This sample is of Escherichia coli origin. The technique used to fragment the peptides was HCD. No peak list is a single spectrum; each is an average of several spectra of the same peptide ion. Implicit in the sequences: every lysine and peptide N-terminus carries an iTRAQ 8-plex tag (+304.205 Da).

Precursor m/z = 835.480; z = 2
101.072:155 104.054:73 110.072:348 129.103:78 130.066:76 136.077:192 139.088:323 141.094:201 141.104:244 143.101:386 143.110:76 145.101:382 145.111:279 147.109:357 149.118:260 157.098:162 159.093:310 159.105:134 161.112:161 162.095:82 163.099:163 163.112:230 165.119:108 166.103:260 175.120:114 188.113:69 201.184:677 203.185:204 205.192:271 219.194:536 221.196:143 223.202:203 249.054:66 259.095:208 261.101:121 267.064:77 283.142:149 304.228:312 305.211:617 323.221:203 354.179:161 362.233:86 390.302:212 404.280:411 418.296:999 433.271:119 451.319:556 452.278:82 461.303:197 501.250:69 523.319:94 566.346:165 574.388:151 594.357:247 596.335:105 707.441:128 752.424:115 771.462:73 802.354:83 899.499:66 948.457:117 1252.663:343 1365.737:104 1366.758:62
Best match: LPGQAFWDK
Est. probability: 99%
Modified residues: only the fixed ones | Molecular formula: C65[13C]14H120N18[15N]2O19 | Bonds covered: 5 of 8 | Protein match: Ras-like GTPase YcjX (ycjX, P76046) | Taxon: Escherichia coli
Fragment matches: imm Q (101.07), imm W (159.09), internal PGQ (283.14), intact tag (305.21), internal PGQA (354.18), a_1 (390.30), b_1 (418.30), y_1 (451.32), internal PGQAF (501.25), y_2 (566.35), y_3 (752.42), b_5 (771.46), y_4 (899.50), y_8 (1252.66)